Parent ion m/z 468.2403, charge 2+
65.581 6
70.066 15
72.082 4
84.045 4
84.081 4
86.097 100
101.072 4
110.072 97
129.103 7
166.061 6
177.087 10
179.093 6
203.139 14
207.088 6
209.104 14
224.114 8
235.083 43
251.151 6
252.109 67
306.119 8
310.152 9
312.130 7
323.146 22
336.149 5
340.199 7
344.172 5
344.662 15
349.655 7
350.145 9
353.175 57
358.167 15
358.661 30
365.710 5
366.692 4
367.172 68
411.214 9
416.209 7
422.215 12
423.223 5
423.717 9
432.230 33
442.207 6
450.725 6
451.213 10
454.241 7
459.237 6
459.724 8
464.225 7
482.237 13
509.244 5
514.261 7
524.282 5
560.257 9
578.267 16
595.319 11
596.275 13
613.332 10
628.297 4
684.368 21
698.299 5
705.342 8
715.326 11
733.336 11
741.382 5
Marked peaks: imm(L/I) 86.097, imm(H) 110.072, b7 2+ 367.172, b2 252.109, b2-NH3 235.083, b7-NH3 2+ 358.661, b3 323.146, y7 684.368, b6-H2O 578.267, b7-H2O 2+ 358.167, y2 203.139, HA internal 209.104, b6 596.275, b4 422.215, b7 733.336, y6-H2O 595.319, b7-H2O 715.326, y6 613.332, y8 2+ 411.214, b8 2+ 423.717, a2 224.114, precursor-NH3 2+ 459.724, a7 705.342, b3-NH3 306.119, y5 514.261, SSH internal 312.130, y3 340.199, HI internal 251.151, precursor-H2O 2+ 459.237, b5 509.244, imm(V) 72.082
Top hit: NHAVSSHIA
Match probability: 99%
Not ruled out: -
Monoisotopic mass: 934.4621 Da | Matched intensity: 69% | Cleavages seen: 8 of 8 | Protein's organism: Homo sapiens | Measured neutral mass: 934.466 Da | Stretches of unproven order: none

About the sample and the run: organism=Homo sapiens. Conditions of this sample: material: glioblastoma cell line cells. The data were collected using HCD fragmentation.